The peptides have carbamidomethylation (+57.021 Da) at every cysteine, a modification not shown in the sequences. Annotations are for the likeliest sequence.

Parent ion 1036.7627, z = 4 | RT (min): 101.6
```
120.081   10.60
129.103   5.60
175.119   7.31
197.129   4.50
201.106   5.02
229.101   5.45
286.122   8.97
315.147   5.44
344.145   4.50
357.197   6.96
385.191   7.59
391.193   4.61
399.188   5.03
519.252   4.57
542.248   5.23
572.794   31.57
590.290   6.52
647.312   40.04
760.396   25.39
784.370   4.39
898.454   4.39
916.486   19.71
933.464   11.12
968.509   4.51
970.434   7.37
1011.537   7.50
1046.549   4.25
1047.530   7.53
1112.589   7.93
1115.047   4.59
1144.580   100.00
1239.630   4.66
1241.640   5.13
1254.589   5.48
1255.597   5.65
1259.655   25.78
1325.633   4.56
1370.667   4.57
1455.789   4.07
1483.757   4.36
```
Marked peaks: 1144.580 (y11), 647.312 (y6), 572.794 (y11^2+), 1259.655 (b11), 760.396 (y7), 916.486 (y9), 120.081 (imm(F)), 286.122 (internal PMG), 1112.589 (b10), 385.191 (internal PMGV), 1047.530 (y10), 1011.537 (b9), 175.119 (y1), 590.290 (y5), 229.101 (internal PM), 542.248 (internal PVSEE), 1241.640 (b11-H2O), 399.188 (internal PVSD), 201.106 (internal PM-CO), 391.193 (y3), 1115.047 (b20^2+), 519.252 (y4), 197.129 (internal PV), 898.454 (b8)
Best hit: IKEEPVSDITFPVSEELEADLASGDQSLPMGVLGAQSER, 90%
Calculated mass: 4143.0206 Da
Error: +0.3 ppm
Share of listed intensity explained: 80%
Cleavages seen: 14 of 38
From protein: STAGA complex 65 subunit gamma (SUPT7L, O94864)
Order taken from the database: I1-D8, P12-D20, L21-L28, G31-V32, S37-E38

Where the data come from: The sample is from Homo sapiens. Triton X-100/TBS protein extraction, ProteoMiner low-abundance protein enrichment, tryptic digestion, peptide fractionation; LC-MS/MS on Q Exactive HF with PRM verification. Sample conditions: material: kidney tissue; method: LC-MS/MS, Q Exactive HF. The protein sample was treated with trypsin for digestion. Fragmented by HCD.